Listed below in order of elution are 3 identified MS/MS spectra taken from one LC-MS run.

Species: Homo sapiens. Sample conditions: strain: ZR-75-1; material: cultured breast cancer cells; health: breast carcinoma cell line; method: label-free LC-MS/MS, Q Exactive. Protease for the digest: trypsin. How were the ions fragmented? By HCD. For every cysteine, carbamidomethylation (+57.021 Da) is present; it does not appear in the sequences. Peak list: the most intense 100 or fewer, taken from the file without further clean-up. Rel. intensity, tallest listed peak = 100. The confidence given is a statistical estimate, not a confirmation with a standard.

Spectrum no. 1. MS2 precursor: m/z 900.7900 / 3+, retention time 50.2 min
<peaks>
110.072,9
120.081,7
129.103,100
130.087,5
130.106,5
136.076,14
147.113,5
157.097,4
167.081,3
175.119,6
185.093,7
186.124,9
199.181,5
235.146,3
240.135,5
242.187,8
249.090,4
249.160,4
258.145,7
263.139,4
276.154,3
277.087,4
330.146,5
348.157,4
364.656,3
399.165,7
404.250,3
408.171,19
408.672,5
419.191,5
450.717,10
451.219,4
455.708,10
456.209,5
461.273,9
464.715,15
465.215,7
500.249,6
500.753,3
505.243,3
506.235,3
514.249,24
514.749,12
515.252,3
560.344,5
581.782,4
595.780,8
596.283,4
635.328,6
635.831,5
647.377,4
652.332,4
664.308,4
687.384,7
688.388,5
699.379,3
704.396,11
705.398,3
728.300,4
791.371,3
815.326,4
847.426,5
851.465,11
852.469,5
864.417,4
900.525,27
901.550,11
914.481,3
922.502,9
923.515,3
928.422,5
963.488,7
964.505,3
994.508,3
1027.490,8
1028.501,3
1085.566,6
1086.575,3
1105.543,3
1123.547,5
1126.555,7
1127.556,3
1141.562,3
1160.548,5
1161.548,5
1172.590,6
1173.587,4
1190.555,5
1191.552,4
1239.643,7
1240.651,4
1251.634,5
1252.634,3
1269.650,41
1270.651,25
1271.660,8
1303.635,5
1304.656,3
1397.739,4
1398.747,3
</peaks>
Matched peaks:
* 147.113 = y1
* 276.154 = y2
* 404.250 = y3
* 461.273 = y4
* 560.344 = y5
* 647.377 = y6
* 704.396 = y7
* 851.465 = y8
* 922.502 = y9
* 1085.566 = y10
* 1172.590 = y11
* 1269.650 = y12
* 635.328 = y12++
* 1397.739 = y13
* 699.379 = y13++
* 277.087 = b2
* 728.300 = b6
* 364.656 = b6++
* 408.171 = b7++
* 928.422 = b8
* 464.715 = b8++
* 1027.490 = b9
* 514.249 = b9++
* 1190.555 = b10
* 595.780 = b10++
* 1303.635 = b11
* 129.103 = y1-H2O
* 130.087 = y1-NH3
* 258.145 = y2-H2O
* 1251.634 = y12-H2O
* 664.308 = b6-CH4SO
* 399.165 = b7-H2O++
* 864.417 = b8-CH4SO
* 455.708 = b8-H2O++
* 963.488 = b9-CH4SO
* 505.243 = b9-H2O++
* 1126.555 = b10-CH4SO
* 1239.643 = b11-CH4SO
* 249.090 = a2
* 157.097 = internal VG
* 167.081 = internal PS-H2O
* 185.093 = internal PS
* 186.124 = internal KG
* 235.146 = internal VY-CO
* 242.187 = internal LK
* 263.139 = internal VY
* 330.146 = internal PSY-H2O
* 348.157 = internal PSY
* 419.191 = internal PSYA
* 110.072 = imm H
* 120.081 = imm F
* 136.076 = imm Y
* 130.106 = y1-H2O 13C
* 408.672 = b7++ 13C
* 456.209 = b8-H2O++ 13C
* 465.215 = b8++ 13C
* 514.749 = b9++ 13C
* 515.252 = b9++ 13C2
* 596.283 = b10++ 13C
* 635.831 = y12++ 13C
* 705.398 = y7 13C
* 852.469 = y8 13C
* 1028.501 = b9 13C
* 1086.575 = y10 13C
* 1127.556 = b10-CH4SO 13C
* 1173.587 = y11 13C
* 1191.552 = b10 13C
* 1240.651 = b11-CH4SO 13C
* 1252.634 = y12-H2O 13C
* 1270.651 = y12 13C
* 1271.660 = y12 13C2
* 1398.747 = y13 13C
Best candidate: M[Oxidation]EKGEHSIVYLKPSYAFGSVGKEK (prob. 90%)
Molecular formula: C122H190N30O37S
Bonds covered: 19 of 23
Protein match: Peptidyl-prolyl cis-trans isomerase FKBP4 (FKBP4, Q02790)
Species: Homo sapiens
Residues the ladder does not order: M1-E2, K3-H6

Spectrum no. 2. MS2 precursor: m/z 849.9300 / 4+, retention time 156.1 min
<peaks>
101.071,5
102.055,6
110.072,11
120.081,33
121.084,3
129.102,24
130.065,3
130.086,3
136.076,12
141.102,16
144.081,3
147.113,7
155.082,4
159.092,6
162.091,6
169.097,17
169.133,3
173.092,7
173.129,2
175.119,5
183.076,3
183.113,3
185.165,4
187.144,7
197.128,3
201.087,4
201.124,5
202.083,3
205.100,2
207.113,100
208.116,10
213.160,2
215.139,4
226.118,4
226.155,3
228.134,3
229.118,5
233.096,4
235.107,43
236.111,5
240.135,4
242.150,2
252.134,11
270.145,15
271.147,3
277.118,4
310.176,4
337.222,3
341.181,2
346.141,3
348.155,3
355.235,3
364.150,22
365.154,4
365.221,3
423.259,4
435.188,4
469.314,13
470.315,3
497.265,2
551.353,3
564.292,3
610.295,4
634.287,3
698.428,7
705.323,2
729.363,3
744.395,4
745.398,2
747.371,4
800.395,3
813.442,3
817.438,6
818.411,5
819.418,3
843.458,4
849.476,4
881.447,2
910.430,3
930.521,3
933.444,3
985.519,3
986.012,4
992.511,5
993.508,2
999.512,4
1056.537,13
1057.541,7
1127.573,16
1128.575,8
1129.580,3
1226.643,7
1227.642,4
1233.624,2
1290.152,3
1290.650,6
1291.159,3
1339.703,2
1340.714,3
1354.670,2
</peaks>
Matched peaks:
* 147.113 = y1
* 310.176 = y2
* 423.259 = y3
* 551.353 = y4
* 698.428 = y5
* 813.442 = y6
* 999.512 = y8
* 1056.537 = y9
* 1127.573 = y10
* 564.292 = y10++
* 1226.643 = y11
* 985.519 = y17++
* 1290.650 = y23++
* 235.107 = b2
* 364.150 = b3
* 435.188 = b4
* 129.102 = y1-H2O
* 130.086 = y1-NH3
* 346.141 = b3-H2O
* 207.113 = a2
* 141.102 = internal AP-CO
* 155.082 = internal AT-H2O
* 169.097 = internal AP
* 173.092 = internal AT
* 173.129 = internal SL-CO
* 183.076 = internal EA-H2O
* 183.113 = internal SL-H2O
* 185.165 = internal LV-CO
* 187.144 = internal TI-CO
* 197.128 = internal TI-H2O
* 201.087 = internal EA
* 201.124 = internal SL
* 213.160 = internal LV
* 215.139 = internal TI
* 228.134 = internal VAG
* 229.118 = internal IN[Deamidated]
* 240.135 = internal APA
* 252.134 = internal PAT-H2O
* 270.145 = internal PAT
* 277.118 = internal FE
* 341.181 = internal APAT
* 348.155 = internal FEA
* 744.395 = internal PEKEFL
* 102.055 = imm E
* 110.072 = imm H
* 120.081 = imm F
* 136.076 = imm Y
* 121.084 = imm F 13C
* 208.116 = a2 13C
* 236.111 = b2 13C
* 271.147 = internal PAT 13C
* 365.154 = b3 13C
* 745.398 = internal PEKEFL 13C
* 986.012 = y17++ 13C
* 1057.541 = y9 13C
* 1128.575 = y10 13C
* 1129.580 = y10 13C2
* 1227.642 = y11 13C
* 1291.159 = y23++ 13C
Best candidate: SFEAPATIN[Deamidated]SASLHPEKEFLVAGGEDFKLYK (prob. 95%)
Molecular formula: C156H234N36O49
Bonds covered: 15 of 30
Protein match: Serine-threonine kinase receptor-associated protein (STRAP, Q9Y3F4)
Species: Homo sapiens
Residues the ladder does not order: S1-F2, P5-I8, N9-H14, P15-L20, G24-E25

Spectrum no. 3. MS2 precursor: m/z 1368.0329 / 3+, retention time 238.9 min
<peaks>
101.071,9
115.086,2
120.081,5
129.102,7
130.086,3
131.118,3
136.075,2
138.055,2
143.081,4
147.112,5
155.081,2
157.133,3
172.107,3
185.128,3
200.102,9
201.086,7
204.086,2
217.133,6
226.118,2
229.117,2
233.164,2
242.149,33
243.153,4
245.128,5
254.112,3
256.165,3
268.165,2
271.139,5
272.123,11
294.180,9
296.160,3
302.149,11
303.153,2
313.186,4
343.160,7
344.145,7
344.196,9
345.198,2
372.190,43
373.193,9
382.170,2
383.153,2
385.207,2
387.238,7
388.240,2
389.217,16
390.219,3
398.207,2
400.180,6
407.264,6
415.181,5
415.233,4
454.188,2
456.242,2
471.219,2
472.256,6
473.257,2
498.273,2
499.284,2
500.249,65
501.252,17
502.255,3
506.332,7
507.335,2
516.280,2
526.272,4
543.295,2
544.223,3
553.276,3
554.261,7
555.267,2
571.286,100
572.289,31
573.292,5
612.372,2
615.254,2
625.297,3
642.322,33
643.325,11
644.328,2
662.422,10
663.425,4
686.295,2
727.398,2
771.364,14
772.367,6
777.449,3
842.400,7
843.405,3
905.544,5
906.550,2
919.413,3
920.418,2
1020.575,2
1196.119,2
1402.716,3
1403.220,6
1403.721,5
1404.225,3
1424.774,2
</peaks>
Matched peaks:
* 147.112 = y1
* 294.180 = y2
* 407.264 = y3
* 506.332 = y4
* 662.422 = y6
* 777.449 = y7
* 905.544 = y8
* 1020.575 = y9
* 1424.774 = y12
* 1402.716 = y25++
* 372.190 = b3
* 500.249 = b4
* 571.286 = b5
* 642.322 = b6
* 771.364 = b7
* 842.400 = b8
* 129.102 = y1-H2O
* 130.086 = y1-NH3
* 553.276 = b5-H2O
* 554.261 = b5-NH3
* 625.297 = b6-NH3
* 344.196 = a3
* 472.256 = a4
* 543.295 = a5
* 115.086 = internal AA-CO
* 143.081 = internal AA
* 157.133 = internal AI-CO
* 172.107 = internal QA-CO
* 185.128 = internal AI
* 200.102 = internal QA
* 201.086 = internal AE
* 217.133 = internal PF-CO
* 229.117 = internal ID
* 242.149 = internal LQ
* 245.128 = internal PF
* 254.112 = internal AAE-H2O
* 256.165 = internal GVV
* 271.139 = internal QAA
* 272.123 = internal AAE
* 302.149 = internal PFG
* 313.186 = internal LQA
* 343.160 = internal AAEA
* 344.145 = internal IDD
* 385.207 = internal AEAI
* 389.217 = internal FLQ
* 400.180 = internal QAAE
* 415.181 = internal AIDD
* 415.233 = internal IPFG
* 516.280 = internal PFGIT
* 101.071 = imm Q
* 120.081 = imm F
* 136.075 = imm Y
* 243.153 = internal LQ 13C
* 303.153 = internal PFG 13C
* 345.198 = a3 13C
* 373.193 = b3 13C
* 390.219 = internal FLQ 13C
* 473.257 = a4 13C
* 501.252 = b4 13C
* 502.255 = b4 13C2
* 507.335 = y4 13C
* 555.267 = b5-NH3 13C
* 572.289 = b5 13C
* 573.292 = b5 13C2
* 643.325 = b6 13C
* 644.328 = b6 13C2
* 663.425 = y6 13C
* 772.367 = b7 13C
* 843.405 = b8 13C
* 906.550 = y8 13C
* 1403.220 = y25++ 13C
* 1403.721 = y25++ 13C2
* 1404.225 = y25++ 13C3
Best candidate: [Gln->pyro-Glu]-QFLQAAEAIDDIPFGITSNSDVFSKYQLDKDGVVLFK (prob. 99%)
Molecular formula: C189H285N43O59
Bonds covered: 16 of 36
Protein match: Protein disulfide-isomerase (P4HB, P07237)
Species: Homo sapiens
Residues the ladder does not order: Q1-L3, I9-I12, P13-K25, Y26-L28, G32-V33